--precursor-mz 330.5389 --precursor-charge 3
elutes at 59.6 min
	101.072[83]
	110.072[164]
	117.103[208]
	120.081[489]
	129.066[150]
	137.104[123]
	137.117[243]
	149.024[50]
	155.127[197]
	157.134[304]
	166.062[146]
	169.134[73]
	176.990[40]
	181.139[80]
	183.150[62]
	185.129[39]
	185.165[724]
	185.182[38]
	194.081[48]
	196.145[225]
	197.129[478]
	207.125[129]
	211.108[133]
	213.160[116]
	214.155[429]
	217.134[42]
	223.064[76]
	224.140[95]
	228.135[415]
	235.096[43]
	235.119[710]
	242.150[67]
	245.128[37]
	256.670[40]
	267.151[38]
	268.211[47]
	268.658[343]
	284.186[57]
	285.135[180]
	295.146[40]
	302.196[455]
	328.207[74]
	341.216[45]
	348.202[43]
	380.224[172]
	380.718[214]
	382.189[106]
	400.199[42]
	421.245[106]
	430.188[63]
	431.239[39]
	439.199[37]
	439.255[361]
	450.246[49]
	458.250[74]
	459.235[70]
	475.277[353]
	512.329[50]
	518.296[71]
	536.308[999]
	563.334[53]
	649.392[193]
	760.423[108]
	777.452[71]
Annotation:
* 155.127 = y1 +K[Label:13C(6)15N(2)]
* 302.196 = y2 +F
* 439.255 = y3 +H
* 536.308 = y4 +P
* 268.658 = y4^2
* 649.392 = y5 +I
* 217.134 = y5^3
* 777.452 = y6 +Q
* 213.160 = b2 +LV
* 341.216 = b3 +Q
* 137.117 = y1-H2O
* 284.186 = y2-H2O
* 421.245 = y3-H2O
* 518.296 = y4-H2O
* 760.423 = y6-NH3
* 380.718 = y6-NH3^2
* 185.165 = a2
* 207.125 = internal-PH-CO
* 214.155 = internal-QI-CO
* 228.135 = internal-VQ
* 235.119 = internal-PH
* 242.150 = internal-QI
* 285.135 = internal-HF
* 348.202 = internal-IPH
* 382.189 = internal-PHF
* 101.072 = Q immonium
* 110.072 = H immonium
* 120.081 = F immonium
Interpretation: LVQIPHFK[Label:13C(6)15N(2)]
Match probability: 99%
Error: -0.1 ppm
Intensity explained: 66%
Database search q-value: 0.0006
From protein: Zinc finger protein ZPR1 (ZPR1, O75312)
Measured neutral mass: 988.595 Da

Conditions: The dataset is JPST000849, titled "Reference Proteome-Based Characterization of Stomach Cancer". Source organism: Homo sapiens. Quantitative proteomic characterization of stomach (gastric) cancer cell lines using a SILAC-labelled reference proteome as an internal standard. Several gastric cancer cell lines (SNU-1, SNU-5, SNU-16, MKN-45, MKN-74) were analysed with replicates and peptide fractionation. Recorded for this sample: strain: SNU-1; material: cells; health: stomach cancer; fraction: fraction 7. Digestion of the proteins employed trypsin. Instrument: Q Exactive (fragmentation by HCD).